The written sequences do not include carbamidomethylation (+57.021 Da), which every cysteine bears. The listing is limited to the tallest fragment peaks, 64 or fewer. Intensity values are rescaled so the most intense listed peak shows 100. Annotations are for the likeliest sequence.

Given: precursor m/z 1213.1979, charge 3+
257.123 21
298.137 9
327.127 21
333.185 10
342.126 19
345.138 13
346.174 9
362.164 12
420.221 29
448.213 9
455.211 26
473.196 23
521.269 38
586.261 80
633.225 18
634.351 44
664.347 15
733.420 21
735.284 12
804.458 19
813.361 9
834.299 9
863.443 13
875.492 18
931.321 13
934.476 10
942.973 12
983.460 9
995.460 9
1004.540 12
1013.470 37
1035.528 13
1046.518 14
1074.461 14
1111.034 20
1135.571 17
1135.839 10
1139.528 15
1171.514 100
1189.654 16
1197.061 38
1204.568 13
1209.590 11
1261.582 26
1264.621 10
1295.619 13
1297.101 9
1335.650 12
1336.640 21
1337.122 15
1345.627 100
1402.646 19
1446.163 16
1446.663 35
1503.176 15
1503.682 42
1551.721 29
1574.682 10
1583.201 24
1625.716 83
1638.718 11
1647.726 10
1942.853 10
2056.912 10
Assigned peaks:
420.221 → y3 +WSK
521.269 → y4 +T
634.351 → y5 +L
733.420 → y6 +V
804.458 → y7 +A
875.492 → y8 +A
1004.540 → y9 +E
1135.571 → y10 +M
1264.621 → y11 +E
1335.650 → y12 +A
1551.721 → y14 +SE
1046.518 → y19²⁺
1111.034 → y20²⁺ +E
1197.061 → y22²⁺ +GD
1261.582 → y23²⁺ +E
1297.101 → y24²⁺ +A
1345.627 → y25²⁺ +P
1402.646 → y26²⁺ +N
1446.163 → y27²⁺ +S
1503.176 → y28²⁺ +N
1583.201 → y29²⁺ +C
345.138 → b3 +DTQ
473.196 → b4 +Q
633.225 → b5 +C
834.299 → b7 +NS
1337.122 → y25-NH3²⁺
1574.682 → y29-NH3²⁺
1638.718 → y30-NH3²⁺
327.127 → b3-H2O
931.321 → b8-NH3
257.123 → internal QQ
298.137 → internal PAE
1446.663 → y27²⁺ iso1
1503.682 → y28²⁺ iso1
Peptide: DTQQCNSNPAEGDEGERVVSEAEMEAAVLTWSK (strong, 90%)
Error: -6.2 ppm
Share of listed intensity explained: 55%
Cleavages seen: 22 of 32
Source protein: Methionine--tRNA ligase, cytoplasmic (MARS1, A0A671Y775)
Taxon: Sparus aurata
Observed mass: 3636.572 Da
Stretches of unproven order: D1-Q3, G12-D13, G15-V19, S20-E21, W31-K33
Further peaks fit a co-eluting peptide: LGLGIDDDDVPVEEATSTSVPDEIPPLEGDDDASR (3+, m/z 1213.56): y3 333.185, y4 448.213, y7 735.284, b10 1013.470, y10 1074.461, y11 1171.514, b12 1209.590, y15 1625.716

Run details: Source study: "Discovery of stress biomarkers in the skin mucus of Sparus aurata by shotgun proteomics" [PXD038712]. Source organism: Sparus aurata. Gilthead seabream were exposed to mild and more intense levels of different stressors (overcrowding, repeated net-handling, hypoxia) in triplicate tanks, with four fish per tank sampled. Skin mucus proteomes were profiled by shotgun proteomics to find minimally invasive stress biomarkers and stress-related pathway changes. The sample: material: skin mucus; treatment: hypoxia. Protein cleavage by trypsin. Source instrument: Q Exactive.